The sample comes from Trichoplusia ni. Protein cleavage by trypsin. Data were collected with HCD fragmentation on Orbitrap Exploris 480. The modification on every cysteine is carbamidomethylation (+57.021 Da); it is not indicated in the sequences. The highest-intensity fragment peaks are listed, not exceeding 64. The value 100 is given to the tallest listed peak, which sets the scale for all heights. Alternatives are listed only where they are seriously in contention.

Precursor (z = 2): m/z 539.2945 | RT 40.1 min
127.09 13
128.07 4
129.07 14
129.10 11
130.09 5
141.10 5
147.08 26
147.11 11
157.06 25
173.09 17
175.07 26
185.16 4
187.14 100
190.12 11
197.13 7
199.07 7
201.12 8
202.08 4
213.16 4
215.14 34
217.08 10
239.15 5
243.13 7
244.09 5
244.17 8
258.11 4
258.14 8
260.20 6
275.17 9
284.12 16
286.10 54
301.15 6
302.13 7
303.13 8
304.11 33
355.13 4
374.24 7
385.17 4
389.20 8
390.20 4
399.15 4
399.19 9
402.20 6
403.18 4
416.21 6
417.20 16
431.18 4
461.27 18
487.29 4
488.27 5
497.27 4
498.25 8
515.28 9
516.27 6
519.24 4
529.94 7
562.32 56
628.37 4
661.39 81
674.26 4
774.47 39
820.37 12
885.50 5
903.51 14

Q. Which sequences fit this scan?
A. SSEIVTSNIK 0.99

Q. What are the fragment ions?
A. 129.10 (y1-H2O) | 130.09 (y1-NH3) | 147.08 (a2) | 147.11 (y1) | 157.06 (b2-H2O) | 175.07 (b2) | 185.16 (int. IV-CO) | 199.07 (int. SE-H2O) | 201.12 (int. VT) | 202.08 (int. SN) | 213.16 (int. IV) | 215.14 (int. EI-CO) | 217.08 (int. SE) | 243.13 (int. EI) | 260.20 (y2) | 286.10 (b3-H2O) | 303.13 (int. TSN) | 304.11 (b3) | 374.24 (y3) | 389.20 (a4) | 399.19 (b4-H2O) | 402.20 (int. VTSN) | 416.21 (int. TSNI) | 417.20 (b4) | 461.27 (y4) | 488.27 (a5) | 498.25 (b5-H2O) | 516.27 (b5) | 562.32 (y5) | 661.39 (y6) | 774.47 (y7) | 885.50 (y8-H2O) | 903.51 (y8)

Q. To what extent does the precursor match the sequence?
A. The expected m/z is 539.2930, making the error +2.9 ppm.

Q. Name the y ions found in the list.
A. y1, y2, y3, y4, y5, y6, y7 and y8.

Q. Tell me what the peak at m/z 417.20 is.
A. Ion: b4. m/z: 417.20. Corresponds to the first 4 residues (SSEI), charge 1+.

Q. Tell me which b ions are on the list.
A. b2, b3, b4 and b5.